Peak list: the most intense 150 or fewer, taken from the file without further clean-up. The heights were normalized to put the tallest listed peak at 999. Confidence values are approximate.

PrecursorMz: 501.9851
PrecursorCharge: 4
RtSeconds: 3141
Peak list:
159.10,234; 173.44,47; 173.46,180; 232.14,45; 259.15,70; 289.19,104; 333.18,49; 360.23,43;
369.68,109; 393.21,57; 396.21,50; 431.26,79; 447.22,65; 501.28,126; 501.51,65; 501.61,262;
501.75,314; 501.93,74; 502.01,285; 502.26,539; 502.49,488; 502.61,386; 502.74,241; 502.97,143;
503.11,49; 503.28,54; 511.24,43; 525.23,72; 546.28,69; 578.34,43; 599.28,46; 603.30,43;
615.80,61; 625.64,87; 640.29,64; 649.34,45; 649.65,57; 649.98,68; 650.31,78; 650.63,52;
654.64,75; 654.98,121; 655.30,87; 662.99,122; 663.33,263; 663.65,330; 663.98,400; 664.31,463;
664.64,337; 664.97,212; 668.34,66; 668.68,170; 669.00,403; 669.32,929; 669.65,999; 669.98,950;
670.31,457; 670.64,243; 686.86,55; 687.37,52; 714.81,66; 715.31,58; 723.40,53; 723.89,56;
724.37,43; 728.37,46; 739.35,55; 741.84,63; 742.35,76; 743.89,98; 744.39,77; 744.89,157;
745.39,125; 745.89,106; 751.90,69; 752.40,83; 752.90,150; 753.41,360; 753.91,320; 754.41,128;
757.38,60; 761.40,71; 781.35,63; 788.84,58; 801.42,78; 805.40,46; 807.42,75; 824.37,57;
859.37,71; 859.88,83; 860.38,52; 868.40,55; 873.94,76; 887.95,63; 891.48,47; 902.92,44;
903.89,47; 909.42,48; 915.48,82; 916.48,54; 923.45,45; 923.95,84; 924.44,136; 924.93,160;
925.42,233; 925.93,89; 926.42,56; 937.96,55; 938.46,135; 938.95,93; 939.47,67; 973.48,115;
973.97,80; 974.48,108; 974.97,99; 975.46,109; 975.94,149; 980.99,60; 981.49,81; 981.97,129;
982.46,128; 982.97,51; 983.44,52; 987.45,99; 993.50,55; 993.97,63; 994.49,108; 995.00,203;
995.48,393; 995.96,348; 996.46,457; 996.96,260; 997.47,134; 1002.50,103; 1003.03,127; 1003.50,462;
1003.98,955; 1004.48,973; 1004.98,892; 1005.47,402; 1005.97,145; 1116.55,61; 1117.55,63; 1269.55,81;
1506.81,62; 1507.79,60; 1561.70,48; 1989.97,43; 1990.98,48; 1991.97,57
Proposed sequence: SLDNNYSTLNERGDHNR
Conf.: highly likely, 90%
Other possibilities: none
Formula: C80H125N29O32; Calculated monoisotopic mass: 2003.9045 Da; Error: +3.4 ppm; Explained intensity: 2%; Bond coverage: 5 of 16; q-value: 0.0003; Source protein: Catenin delta-1 (Ctnnd1, P30999); Species: Mus musculus; Precursor neutral mass: 2003.911 Da
Marked peaks:
| m/z | ion |
|---|---|
| 159.10 | z1 |
| 525.23 | z4 |
| 369.68 | z6^2 |
| 333.18 | c3 |
| 447.22 | c4 |
| 868.40 | z7+H |

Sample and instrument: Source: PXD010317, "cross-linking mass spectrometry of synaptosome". The biological source of the sample is Mus musculus. The sample: run type: fraction series; strain: C57BL/6; material: cerebellum; extract: synaptosome fraction; treatment: DSSO cross-linking; fraction: SCX fraction 19. The protease used was trypsin. Spectra were acquired by ETD fragmentation; the instrument was LTQ Orbitrap Elite.